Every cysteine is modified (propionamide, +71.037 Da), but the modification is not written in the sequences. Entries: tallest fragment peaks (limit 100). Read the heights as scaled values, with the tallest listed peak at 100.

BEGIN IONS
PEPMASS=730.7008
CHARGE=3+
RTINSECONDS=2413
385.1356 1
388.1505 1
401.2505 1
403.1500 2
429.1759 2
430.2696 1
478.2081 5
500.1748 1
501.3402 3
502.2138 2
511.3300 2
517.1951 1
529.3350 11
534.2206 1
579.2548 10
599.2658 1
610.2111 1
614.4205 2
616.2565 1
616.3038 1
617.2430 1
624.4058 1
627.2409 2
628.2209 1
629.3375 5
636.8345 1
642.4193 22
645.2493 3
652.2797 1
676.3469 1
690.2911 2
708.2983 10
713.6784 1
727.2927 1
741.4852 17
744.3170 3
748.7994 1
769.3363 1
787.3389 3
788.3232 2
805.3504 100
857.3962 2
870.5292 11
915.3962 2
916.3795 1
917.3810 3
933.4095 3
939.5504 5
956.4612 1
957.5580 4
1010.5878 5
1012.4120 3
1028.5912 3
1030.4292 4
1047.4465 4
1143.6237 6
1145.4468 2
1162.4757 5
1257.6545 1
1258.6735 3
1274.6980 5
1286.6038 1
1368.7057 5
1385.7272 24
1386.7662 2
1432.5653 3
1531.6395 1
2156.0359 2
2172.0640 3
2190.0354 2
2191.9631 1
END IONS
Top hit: KTSLVIVESADNQPETCER, probability 0.99
Chemical formula: C90H152N26O35S
Theoretical neutral mass: 2189.0634 Da
Error: +7.8 ppm
Matched intensity: 81%
Bonds covered: 13 of 18
From protein: Ankyrin-2 (ANK2, Q01484)
Protein's organism: Homo sapiens
Order taken from the database: K1-L4, C17-R19
Fragment assignments:
ADNQ internal 429.1759
b4+ 430.2696
y3+ 478.2081
a5+ 501.3402
b5+ 529.3350
y4+ 579.2548
a6+ 614.4205
b6-H2O+ 624.4058
b12++ 629.3375
b6+ 642.4193
y5-H2O+ 690.2911
y5+ 708.2983
b7+ 741.4852
y6-H2O+ 787.3389
y6-NH3+ 788.3232
y6+ 805.3504
b8+ 870.5292
y7-H2O+ 915.3962
y7-NH3+ 916.3795
y7+ 933.4095
b9-H2O+ 939.5504
b9+ 957.5580
b10-H2O+ 1010.5878
b10+ 1028.5912
y8-NH3+ 1030.4292
y8+ 1047.4465
b11+ 1143.6237
y9-NH3+ 1145.4468
y9+ 1162.4757
b13-NH3+ 1368.7057
b13+ 1385.7272
y12-NH3+ 1432.5653
y13-NH3+ 1531.6395

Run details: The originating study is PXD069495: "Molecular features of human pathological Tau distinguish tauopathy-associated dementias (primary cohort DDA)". This one is from Homo sapiens. Recorded for this sample: material: cerebral cortex; clinical group: chronic traumatic encephalopathy; extract: sarkosyl-insoluble fraction. Digest: trypsin. MS instrument: timsTOF Pro.